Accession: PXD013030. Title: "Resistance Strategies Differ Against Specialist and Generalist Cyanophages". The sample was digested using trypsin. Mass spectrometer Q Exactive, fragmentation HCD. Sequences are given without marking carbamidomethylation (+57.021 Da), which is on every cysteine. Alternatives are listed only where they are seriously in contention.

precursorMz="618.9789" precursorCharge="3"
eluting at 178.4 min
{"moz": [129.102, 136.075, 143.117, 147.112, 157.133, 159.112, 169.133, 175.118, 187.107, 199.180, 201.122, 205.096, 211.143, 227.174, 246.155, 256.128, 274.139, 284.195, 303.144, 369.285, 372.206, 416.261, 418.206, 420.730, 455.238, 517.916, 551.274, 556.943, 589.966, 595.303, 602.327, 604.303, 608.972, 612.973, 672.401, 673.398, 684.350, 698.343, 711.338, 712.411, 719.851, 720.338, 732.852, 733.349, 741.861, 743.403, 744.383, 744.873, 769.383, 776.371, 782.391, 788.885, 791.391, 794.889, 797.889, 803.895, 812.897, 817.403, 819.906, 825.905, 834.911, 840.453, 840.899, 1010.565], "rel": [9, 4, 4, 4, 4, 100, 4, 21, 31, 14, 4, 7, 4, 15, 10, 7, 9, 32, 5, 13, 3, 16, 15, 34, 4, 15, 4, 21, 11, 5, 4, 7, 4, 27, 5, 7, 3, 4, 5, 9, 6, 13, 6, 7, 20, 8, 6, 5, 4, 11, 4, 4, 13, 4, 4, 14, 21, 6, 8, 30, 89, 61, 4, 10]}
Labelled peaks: 159.112 is a2 | 175.118 is y1 | 187.107 is b2 | 201.122 is internal TV | 246.155 is y2 | 256.128 is b3-H2O | 274.139 is b3 | 416.261 is y4 | 556.943 is y17³⁺ | 589.966 is y18³⁺ | 612.973 is parent-H2O³⁺ | 698.343 is y14²⁺ | 732.852 is y15-H2O²⁺ | 733.349 is y15-NH3²⁺ | 741.861 is y15²⁺ | 782.391 is y16-H2O²⁺ | 791.391 is y16²⁺ | 817.403 is b9 | 825.905 is y17-H2O²⁺ | 834.911 is y17²⁺
Top candidate: SVSVSNVGSVLTVGDGIAR with a calcium ion in place of two protons (+37.947 Da) (unlocalised)
Certainty: about even, 40%
Neutral mass: 1853.915 Da